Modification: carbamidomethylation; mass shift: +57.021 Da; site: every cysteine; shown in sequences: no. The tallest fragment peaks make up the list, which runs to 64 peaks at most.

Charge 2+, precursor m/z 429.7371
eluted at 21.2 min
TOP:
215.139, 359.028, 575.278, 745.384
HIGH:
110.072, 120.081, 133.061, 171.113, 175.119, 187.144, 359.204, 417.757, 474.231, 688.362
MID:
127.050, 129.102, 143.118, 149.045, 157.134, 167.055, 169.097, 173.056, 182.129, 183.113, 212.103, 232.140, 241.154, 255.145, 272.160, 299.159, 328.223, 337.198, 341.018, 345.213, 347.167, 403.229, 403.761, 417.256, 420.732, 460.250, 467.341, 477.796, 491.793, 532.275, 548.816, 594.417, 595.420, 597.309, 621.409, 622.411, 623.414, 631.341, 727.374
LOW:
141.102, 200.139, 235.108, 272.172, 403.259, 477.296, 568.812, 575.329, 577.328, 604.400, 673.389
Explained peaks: 175.119 is y1, 272.172 is y2, 359.204 is y3, 474.231 is y4, 575.278 is y5, 688.362 is y6, 745.384 is y7, 171.113 is b2, 255.145 is y2-NH3, 727.374 is y7-H2O, 143.118 is a2, 420.732 is precursor-H2O(2+), 187.144 is internal IT-CO, 215.139 is internal IT, 272.160 is internal GIT
Possible peptides: {"IGITDSPR": "secure"}
PTMs: none
Molecular formula: C36H63N11O13
Error: -1.2 ppm
Bond coverage: 7 of 7
Source protein: Conserved protein TB9.4 (TB9.4, Q6MWZ8)
Order not shown by the fragments: none

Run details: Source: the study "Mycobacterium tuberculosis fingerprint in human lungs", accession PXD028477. Organisms in this study: Homo sapiens and Mycobacterium tuberculosis H37Rv. Sample conditions: material: exhaled breath condensate; extract: total protein, trypsin digest. Proteins were digested with trypsin. Instrument for these spectra: Q Exactive HF-X.